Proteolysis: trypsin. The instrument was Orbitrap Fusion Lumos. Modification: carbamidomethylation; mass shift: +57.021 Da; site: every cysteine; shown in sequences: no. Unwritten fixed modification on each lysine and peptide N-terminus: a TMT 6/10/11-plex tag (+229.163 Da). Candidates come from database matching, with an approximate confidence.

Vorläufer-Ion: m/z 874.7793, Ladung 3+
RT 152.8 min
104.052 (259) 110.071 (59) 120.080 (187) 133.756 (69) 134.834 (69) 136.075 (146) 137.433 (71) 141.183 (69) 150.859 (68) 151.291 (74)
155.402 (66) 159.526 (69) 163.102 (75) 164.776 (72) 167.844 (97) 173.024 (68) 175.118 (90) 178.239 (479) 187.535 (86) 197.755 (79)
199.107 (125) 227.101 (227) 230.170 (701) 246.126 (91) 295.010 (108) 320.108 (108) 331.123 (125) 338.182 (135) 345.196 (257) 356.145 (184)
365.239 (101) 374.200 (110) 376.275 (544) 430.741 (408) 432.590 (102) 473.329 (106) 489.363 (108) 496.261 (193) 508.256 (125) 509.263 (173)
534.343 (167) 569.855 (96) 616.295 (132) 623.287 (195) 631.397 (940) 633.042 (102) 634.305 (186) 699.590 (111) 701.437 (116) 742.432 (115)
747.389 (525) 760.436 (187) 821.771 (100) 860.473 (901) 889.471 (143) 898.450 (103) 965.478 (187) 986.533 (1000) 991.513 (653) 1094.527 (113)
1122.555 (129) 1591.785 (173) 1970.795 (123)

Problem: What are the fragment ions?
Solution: {"104.05": "imm M", "199.11": "internal PE-CO", "227.10": "internal PE", "230.17": "tag ion", "320.11": "internal MMG", "331.12": "internal GSAD", "345.20": "b1", "356.15": "internal PEE", "376.28": "y1", "534.34": "y3", "616.30": "b4-H2O", "631.40": "y4", "634.31": "b4", "742.43": "y5-H2O", "747.39": "b5", "760.44": "y5", "860.47": "b6", "986.53": "y7", "991.51": "b7", "1122.56": "b8"}

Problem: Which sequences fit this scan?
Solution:
  N(+0.98)GMTLLMMGSADALPEEPSAK	high